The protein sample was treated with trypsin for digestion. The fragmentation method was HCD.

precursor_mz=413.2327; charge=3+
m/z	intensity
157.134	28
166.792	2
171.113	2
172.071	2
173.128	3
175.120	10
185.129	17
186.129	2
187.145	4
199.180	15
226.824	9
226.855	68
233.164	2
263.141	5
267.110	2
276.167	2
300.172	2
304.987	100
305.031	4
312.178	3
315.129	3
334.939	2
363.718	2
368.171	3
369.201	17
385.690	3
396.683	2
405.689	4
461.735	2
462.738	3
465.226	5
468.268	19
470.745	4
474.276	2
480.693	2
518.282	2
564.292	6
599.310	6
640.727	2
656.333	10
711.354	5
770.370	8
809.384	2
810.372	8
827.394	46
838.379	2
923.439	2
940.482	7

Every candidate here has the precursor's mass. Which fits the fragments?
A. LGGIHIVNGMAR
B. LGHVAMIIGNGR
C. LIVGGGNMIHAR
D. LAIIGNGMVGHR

LAIIGNGMVGHR, labeled D.

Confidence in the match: firm, 99%
Identified fragments: 157.134 -> a2 | 171.113 -> internal IG | 172.071 -> internal GN | 175.120 -> y1 | 185.129 -> b2 | 312.178 -> y2 | 369.201 -> y3 | 385.690 -> y7^2 | 405.689 -> y8-17^2 | 468.268 -> y4 | 470.745 -> y9^2 | 599.310 -> y5 | 656.333 -> y6 | 770.370 -> y7 | 810.372 -> y8-17 | 827.394 -> y8 | 940.482 -> y9